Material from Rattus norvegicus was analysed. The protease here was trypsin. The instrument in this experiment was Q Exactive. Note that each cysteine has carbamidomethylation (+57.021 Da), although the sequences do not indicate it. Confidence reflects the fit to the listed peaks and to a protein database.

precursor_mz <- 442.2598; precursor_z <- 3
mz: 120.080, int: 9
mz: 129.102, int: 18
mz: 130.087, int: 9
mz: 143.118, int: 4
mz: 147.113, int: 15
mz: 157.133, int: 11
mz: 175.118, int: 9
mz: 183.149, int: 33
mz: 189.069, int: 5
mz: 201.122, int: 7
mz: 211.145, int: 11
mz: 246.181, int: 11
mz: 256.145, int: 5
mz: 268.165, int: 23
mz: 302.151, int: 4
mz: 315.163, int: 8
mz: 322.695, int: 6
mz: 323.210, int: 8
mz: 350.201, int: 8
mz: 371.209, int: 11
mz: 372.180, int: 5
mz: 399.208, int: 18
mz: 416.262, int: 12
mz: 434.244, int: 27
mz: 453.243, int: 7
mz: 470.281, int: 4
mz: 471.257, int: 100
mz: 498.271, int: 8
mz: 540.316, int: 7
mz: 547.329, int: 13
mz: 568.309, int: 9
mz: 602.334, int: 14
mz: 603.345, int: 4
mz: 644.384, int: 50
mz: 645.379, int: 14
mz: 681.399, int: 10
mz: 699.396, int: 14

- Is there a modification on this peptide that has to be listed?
  No modification to report.

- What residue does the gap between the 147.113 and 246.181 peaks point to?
  Taking the difference yields 99.068, in agreement with valine (V), residue mass 99.068.

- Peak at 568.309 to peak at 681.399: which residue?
  gap=113.090; residue=leucine or isoleucine (L/I); residue mass=113.084

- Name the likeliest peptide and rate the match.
  1. KADGVPLPIGMVK, probability 0.99

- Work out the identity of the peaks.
  129.102 → y(1)-H2O
130.087 → y(1)-NH3
147.113 → y(1)
183.149 → int PL-CO
189.069 → int GM
211.145 → int PL
246.181 → y(2)
268.165 → int PIG
302.151 → int IGM
315.163 → b(3)
322.695 → y(6)(2+)
399.208 → int PIGM
434.244 → y(4)
453.243 → b(5)-H2O
471.257 → b(5)
498.271 → int PIGMV
540.316 → a(6)
547.329 → y(5)
568.309 → b(6)
644.384 → y(6)
681.399 → b(7)